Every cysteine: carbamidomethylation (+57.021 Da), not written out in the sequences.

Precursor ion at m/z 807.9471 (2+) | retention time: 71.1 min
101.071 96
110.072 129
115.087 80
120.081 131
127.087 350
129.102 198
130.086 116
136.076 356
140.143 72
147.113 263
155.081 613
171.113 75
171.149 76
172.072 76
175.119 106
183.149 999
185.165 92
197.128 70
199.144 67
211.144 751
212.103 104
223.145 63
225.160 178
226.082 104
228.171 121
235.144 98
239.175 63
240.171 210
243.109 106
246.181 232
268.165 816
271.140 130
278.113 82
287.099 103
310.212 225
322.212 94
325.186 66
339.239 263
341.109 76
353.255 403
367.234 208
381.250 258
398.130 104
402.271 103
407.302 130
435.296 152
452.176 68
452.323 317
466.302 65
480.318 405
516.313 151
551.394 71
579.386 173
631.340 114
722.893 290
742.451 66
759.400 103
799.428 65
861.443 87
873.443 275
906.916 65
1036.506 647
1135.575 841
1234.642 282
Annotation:
| m/z | ion |
|---|---|
| 101.071 | imm. Q |
| 127.087 | GP-CO internal |
| 129.102 | y1-H2O+ |
| 130.086 | y1-NH3+ |
| 136.076 | imm. Y |
| 147.113 | y1+ |
| 155.081 | GP internal |
| 171.113 | b2+ |
| 171.149 | VV-CO internal |
| 172.072 | NG internal |
| 183.149 | PL-CO internal |
| 199.144 | VV internal |
| 211.144 | PL internal |
| 228.171 | y2-H2O+ |
| 240.171 | a3+ |
| 243.109 | NQ internal |
| 246.181 | y2+ |
| 268.165 | b3+ |
| 271.140 | NGV internal |
| 278.113 | YN internal |
| 287.099 | DNG internal |
| 310.212 | PLV internal |
| 353.255 | a4+ |
| 367.234 | GPLV internal |
| 381.250 | b4+ |
| 402.271 | y4+ |
| 452.323 | a5+ |
| 480.318 | b5+ |
| 516.313 | y5+ |
| 551.394 | a6+ |
| 579.386 | b6+ |
| 631.340 | y6+ |
| 722.893 | y13++ |
| 742.451 | b7+ |
| 759.400 | y7+ |
| 799.428 | p-NH3++ |
| 873.443 | y8+ |
| 1036.506 | y9+ |
| 1135.575 | y10+ |
| 1234.642 | y11+ |
Candidates, best first:
1. LGPLVVYNQDNGVVK - very strong
Chemical formula: C73H119N19O22
Calculated mass: 1613.8777 Da
Matched intensity: 81%
Bond coverage: 12 of 14
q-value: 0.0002
Protein match: 60S ribosomal protein L4, putative (bma-rpl-4, A0A0J9XN73)
Position in protein: 213-227
Organism: Brugia malayi

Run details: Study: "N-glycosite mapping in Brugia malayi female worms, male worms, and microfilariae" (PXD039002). The sample analysed here came from Brugia malayi. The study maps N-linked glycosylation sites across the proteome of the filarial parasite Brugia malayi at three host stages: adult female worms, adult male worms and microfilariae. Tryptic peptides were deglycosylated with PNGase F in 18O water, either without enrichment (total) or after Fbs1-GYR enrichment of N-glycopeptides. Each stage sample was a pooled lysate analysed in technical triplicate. Digested with trypsin. Peptides were fragmented with HCD and the spectra were recorded on Q Exactive.